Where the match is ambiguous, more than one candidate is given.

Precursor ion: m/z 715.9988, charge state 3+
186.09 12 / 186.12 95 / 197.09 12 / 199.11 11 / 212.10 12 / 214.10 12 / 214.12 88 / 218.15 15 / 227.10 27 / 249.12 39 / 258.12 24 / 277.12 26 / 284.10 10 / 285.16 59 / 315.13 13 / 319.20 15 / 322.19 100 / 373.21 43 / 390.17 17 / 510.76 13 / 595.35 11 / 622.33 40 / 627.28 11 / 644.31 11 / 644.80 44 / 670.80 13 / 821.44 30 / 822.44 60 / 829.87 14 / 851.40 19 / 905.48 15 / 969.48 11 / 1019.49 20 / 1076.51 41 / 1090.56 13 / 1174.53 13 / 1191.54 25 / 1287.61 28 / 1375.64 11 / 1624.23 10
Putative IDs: {"NVAWWNSPN[Deamidated]GPANDGKDFR": 0.90, "NVAWWNSPNGPANDGKDFR as its M+1 isotope": 0.05}
Deamidation and a 13C precursor both add about 1 Da.
Modifications: deamidation on N9; Mass error: +3.8 ppm; From protein: Porin domain-containing protein (CT0893, Q8KE01); Protein positions: 236-254; Species: Chlorobaculum tepidum; Precursor neutral mass: 2144.975 Da; Stretches of unproven order: N1-V2, W4-S7, P11-A12, N13-D14, G15-D17, F18-R19
Ions assigned (first sequence): 186.09 = int AN | 186.12 = a2 | 197.09 = b2-NH3 | 214.12 = b2 | 258.12 = int AW | 285.16 = b3 | 322.19 = y2 | 622.33 = y5 | 644.80 = y12^2+ | 829.87 = y15-NH3^2+ | 851.40 = y7 | 1019.49 = y9 | 1076.51 = y10 | 1191.54 = y11

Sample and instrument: Taxonomy: Chlorobaculum tepidum TLS. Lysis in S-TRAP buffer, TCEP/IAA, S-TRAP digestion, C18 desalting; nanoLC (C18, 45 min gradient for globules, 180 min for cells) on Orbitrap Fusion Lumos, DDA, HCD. The sample: material: whole cell lysate; time: 40 hours post incubation. Protease for the digest: trypsin. MS/MS fragmentation: HCD.